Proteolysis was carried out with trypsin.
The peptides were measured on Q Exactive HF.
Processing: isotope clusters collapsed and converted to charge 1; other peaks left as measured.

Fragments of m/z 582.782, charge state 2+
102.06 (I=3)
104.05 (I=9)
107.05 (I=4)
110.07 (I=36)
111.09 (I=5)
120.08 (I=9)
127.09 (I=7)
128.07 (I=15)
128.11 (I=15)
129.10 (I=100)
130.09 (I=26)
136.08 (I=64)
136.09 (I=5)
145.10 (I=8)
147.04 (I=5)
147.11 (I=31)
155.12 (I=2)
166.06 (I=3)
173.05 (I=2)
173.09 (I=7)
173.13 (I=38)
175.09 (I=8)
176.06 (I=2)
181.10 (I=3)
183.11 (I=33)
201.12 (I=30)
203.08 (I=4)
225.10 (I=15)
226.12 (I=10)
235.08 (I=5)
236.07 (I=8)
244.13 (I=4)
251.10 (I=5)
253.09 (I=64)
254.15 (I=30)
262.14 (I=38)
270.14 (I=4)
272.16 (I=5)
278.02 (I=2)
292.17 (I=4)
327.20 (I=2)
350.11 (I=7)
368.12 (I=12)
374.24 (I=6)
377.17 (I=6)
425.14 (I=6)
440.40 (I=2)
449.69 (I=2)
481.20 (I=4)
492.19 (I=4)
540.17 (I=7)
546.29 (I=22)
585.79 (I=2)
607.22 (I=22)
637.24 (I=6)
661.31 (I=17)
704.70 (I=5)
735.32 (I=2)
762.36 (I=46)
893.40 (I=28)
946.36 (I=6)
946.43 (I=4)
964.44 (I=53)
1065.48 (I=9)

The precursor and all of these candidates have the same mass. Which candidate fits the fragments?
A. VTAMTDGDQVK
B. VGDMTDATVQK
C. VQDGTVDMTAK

Best fit: A
Matched b and y ions stand at 10 for A, 3 for B and 2 for C.

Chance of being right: 0.99
Annotated peaks: {"immonium M": 104.05, "y1-H2O": 129.10, "y1-NH3": 130.09, "int TA-CO": 145.10, "y1": 147.11, "int DG": 173.05, "int TA": 173.09, "a2": 173.13, "int AM-CO": 175.09, "b2-H2O": 183.11, "b2": 201.12, "int AM": 203.08, "b3-H2O": 254.15, "b3": 272.16, "y3": 374.24, "y5": 546.29, "y6": 661.31, "y7": 762.36, "y8": 893.40, "y9-H2O": 946.43, "y9": 964.44, "y10": 1065.48}